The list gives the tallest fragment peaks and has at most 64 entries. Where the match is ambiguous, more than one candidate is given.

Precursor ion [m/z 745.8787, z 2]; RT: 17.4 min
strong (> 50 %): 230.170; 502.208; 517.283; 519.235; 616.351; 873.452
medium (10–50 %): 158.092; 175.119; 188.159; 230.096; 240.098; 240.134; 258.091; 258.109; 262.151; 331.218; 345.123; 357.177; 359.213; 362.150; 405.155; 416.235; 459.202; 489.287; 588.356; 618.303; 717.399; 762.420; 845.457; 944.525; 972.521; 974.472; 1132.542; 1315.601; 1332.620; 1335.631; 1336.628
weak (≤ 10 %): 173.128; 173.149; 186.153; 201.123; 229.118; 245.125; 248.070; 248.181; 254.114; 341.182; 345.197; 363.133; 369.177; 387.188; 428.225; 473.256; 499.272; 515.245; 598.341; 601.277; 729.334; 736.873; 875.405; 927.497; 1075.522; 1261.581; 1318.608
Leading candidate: (tmt)-EGTVEQVPC(cam)SR, 99%
Calculated monoisotopic mass: 1489.7398 Da
Precursor mass error: +2.1 ppm
Explained intensity: 78%
Backbone bonds with an ion: 8 of 10
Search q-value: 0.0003
Protein match: Rab proteins geranylgeranyltransferase component A 1 (Chm, P37727)
Position in protein: 265-275
Taxon: Rattus norvegicus
Observed mass: 1489.743 Da
Interpreted peaks:
mz,ion
158.092,y1-NH3
173.128,TV-CO internal
175.119,y1
201.123,TV internal
229.118,VE internal
230.096,PC(cam)-CO internal
230.170,tag ion
240.098,EQ-H2O internal
245.125,y2-NH3
248.070,C(cam)S internal
258.091,PC(cam) internal
258.109,EQ internal
262.151,y2
331.218,a1
345.123,PC(cam)S internal
357.177,VEQ internal
359.213,b1
387.188,GTVE internal
405.155,y3-NH3
416.235,b2
489.287,a3
499.272,b3-H2O
502.208,y4-NH3
517.283,b3
519.235,y4
588.356,a4
598.341,b4-H2O
601.277,y5-NH3
616.351,b4
618.303,y5
729.334,y6-NH3
736.873,precursor-H2O++
845.457,a6
873.452,b6
875.405,y7
944.525,a7
972.521,b7
974.472,y8
1075.522,y9
1132.542,y10

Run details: The sample originates from Rattus norvegicus. Digestion of the proteins employed trypsin. The mass spectrometer used was Orbitrap Fusion, with HCD as the fragmentation method.